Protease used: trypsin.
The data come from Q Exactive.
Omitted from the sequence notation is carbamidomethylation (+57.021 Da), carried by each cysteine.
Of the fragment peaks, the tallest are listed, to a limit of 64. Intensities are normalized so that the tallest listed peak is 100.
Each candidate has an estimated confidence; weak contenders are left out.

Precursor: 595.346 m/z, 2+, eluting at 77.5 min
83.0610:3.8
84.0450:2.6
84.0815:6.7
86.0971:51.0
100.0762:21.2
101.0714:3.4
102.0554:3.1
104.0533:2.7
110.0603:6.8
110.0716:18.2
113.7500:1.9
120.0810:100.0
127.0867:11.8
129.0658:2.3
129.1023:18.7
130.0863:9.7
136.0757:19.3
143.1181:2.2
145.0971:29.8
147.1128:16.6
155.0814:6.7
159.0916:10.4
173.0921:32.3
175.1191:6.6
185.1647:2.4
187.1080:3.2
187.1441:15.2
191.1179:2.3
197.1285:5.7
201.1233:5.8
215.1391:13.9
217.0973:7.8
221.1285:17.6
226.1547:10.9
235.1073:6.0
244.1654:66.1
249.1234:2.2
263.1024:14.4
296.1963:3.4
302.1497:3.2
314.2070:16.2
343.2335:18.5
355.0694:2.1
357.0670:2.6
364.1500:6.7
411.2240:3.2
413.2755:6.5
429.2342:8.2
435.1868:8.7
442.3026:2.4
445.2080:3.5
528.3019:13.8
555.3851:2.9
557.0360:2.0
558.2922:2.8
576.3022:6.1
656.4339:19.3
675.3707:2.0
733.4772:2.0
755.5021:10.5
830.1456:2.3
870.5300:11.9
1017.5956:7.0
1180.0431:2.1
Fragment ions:
- 147.1128: y1 +K
- 244.1654: y2 +P
- 343.2335: y3 +V
- 442.3026: y4 +V
- 555.3851: y5 +L
- 656.4339: y6 +T
- 755.5021: y7 +V
- 870.5300: y8 +D
- 1017.5956: y9 +F
- 173.0921: b2 +AT
- 435.1868: b4 +FD
- 129.1023: y1-18
- 130.0863: y1-17
- 226.1547: y2-18
- 155.0814: b2-18
- 302.1497: b3-18
- 145.0971: a2
- 187.1441: internal TL-28
- 197.1285: internal VP
- 201.1233: internal VT
- 215.1391: internal TL
- 221.1285: internal TF-28
- 235.1073: internal FD-28
- 249.1234: internal TF
- 263.1024: internal FD
- 296.1963: internal VVP
- 314.2070: internal VTL
- 364.1500: internal TFD
- 413.2755: internal VTLV
- 429.2342: internal DVTL
- 84.0815: K-17 immonium
- 86.0971: L/I immonium
- 120.0810: F immonium
Best candidate: ATFDVTLVVPK
Confidence in the match: 0.99
Elemental formula: C56H92N12O16
Monoisotopic mass: 1188.6754 Da
Intensity explained: 76%
Bonds covered: 9 of 10
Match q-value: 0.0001
Measured neutral mass: 1188.677 Da
Stretches of unproven order: A1-T2